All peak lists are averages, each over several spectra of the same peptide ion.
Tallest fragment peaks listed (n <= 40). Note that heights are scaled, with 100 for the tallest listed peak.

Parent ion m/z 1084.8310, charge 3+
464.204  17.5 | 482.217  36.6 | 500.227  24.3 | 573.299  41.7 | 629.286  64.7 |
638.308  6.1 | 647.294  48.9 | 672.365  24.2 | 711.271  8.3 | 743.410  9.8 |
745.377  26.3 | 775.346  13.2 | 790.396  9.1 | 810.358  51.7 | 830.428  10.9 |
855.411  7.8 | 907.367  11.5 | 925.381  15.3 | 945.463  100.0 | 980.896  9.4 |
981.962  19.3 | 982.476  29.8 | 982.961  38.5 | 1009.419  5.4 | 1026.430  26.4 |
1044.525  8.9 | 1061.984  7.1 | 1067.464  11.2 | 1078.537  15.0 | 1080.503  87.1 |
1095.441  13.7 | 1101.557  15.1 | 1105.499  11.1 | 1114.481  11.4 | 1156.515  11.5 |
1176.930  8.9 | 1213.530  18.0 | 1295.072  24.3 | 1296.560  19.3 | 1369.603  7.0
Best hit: QLSSTFYDTSC[Carbamidomethyl]PSAMSTISSGVN[Deamidated]SAVAQQAR (high)
Modifications: carbamidomethylation on C11 and deamidation on N23
Elemental formula: C134H214N38O52S2
Monoisotopic mass: 3251.4711 Da
Bond coverage: 14 of 30
Protein match: Peroxidase 42 (PER42, A5H453)
Taxon: Zea mays
Assigned peaks:
- b5-NH3, 500.227
- y5, 573.299
- y13-H2O 2+, 629.286
- y13 2+, 638.308
- b6-NH3, 647.294
- y6, 672.365
- y7, 743.410
- y15 2+, 745.377
- b7-NH3, 810.358
- y8, 830.428
- b8-NH3, 925.381
- y9, 945.463
- y20 2+, 981.962
- y20 2+ isotope, 982.476
- y20 2+ 2nd isotope, 982.961
- b9-NH3, 1026.430
- y10, 1044.525
- y21 2+, 1061.984
- y11, 1101.557
- y22 2+, 1105.499
- y24 2+, 1213.530
- y25 2+, 1295.072

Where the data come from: The sample comes from Zea mays. Peptides were fragmented with CID.